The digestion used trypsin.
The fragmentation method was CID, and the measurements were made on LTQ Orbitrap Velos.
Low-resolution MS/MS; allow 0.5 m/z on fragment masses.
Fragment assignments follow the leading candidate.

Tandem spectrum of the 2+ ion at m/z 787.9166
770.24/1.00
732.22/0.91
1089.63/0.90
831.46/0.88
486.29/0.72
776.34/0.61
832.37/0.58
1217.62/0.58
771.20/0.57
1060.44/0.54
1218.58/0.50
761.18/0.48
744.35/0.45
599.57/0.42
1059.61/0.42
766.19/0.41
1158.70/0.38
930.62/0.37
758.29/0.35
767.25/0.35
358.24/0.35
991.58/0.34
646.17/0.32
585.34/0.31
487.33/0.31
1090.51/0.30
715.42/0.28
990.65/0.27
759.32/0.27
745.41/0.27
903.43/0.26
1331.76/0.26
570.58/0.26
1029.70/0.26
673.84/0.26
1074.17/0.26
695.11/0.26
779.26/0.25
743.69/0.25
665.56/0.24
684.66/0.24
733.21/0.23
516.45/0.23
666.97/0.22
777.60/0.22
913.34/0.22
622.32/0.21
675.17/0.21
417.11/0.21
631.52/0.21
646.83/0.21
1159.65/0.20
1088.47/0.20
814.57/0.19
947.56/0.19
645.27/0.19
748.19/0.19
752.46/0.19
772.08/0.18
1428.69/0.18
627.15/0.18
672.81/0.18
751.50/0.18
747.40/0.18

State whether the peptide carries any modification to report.
No, there is none to report.

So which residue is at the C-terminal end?
Lysine, written K.

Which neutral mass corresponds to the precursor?
With 1.00728 as the proton mass, (m/z − 1.00728) × 2 = 1573.819 Da.

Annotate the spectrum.
y3	358.24
y5	486.29
y6	585.34
y8	831.46
y9	930.62
y10	1059.61
y11	1158.70
b4	417.11
b6	645.27
b7	744.35
b9	990.65
b10	1089.63
b12	1217.62
b13	1331.76
b14	1428.69
y7-NH3	715.42
precursor-H2O++	779.26
y5 M+1	487.33
b7 M+1	745.41
y8 M+1	832.37
b10 M+1	1090.51
y11 M+1	1159.65
b12 M+1	1218.58

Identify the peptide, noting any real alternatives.
MGEVVEVVFVGANPK
Confidence in the match: confident, 99%

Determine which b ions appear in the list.
b4, b6, b7, b9, b10, b12, b13 and b14.

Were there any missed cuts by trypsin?
Missed cleavages: none.

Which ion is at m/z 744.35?
It is b7 at m/z 744.35: the first 7 residues (MGEVVEV), charge 1+.